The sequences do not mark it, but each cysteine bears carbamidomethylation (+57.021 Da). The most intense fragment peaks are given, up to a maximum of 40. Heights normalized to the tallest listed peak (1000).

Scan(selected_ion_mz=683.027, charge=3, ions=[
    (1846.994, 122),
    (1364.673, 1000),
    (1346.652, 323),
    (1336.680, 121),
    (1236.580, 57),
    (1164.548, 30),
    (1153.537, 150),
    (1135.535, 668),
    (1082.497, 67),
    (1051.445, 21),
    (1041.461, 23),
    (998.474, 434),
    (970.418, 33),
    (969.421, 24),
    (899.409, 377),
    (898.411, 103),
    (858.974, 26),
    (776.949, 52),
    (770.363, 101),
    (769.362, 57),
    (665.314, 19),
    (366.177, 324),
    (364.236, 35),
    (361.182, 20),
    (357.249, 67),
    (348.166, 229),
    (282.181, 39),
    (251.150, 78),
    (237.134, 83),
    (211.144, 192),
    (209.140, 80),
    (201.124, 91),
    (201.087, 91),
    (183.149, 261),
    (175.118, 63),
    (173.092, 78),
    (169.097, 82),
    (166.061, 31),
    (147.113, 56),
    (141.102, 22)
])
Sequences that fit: {"AEMYDLGRDIVGNKQPIK": "90%"}
Elemental formula: C89H147N25O28S | Calculated mass: 2046.0568 Da | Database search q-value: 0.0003 | Protein match: Uncharacterized protein (NVIE_006830, A0A060HH54) | Protein positions: 156-173 | Protein's organism: Nitrososphaera viennensis | Order not shown by the fragments: A1-E2, M3-Y4, D5-D9, V11-Q15, P16-I17
Matched peaks: y1 = 147.113 | y3 = 357.249 | y14++ = 776.949 | y16 = 1846.994 | b2 = 201.087 | b9 = 1051.445 | b10 = 1164.548 | a2 = 173.092

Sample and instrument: The analysed material came from Nitrososphaera viennensis EN76. Sample conditions: strain: EN76; material: cells; treatment: copper limitation (TETA chelator); time: 13 days; extract: TRIzol protein extract. Digestion enzyme: trypsin. These spectra were measured on Q Exactive Plus. Processing: isotope clusters collapsed and converted to charge 1; other peaks left as measured.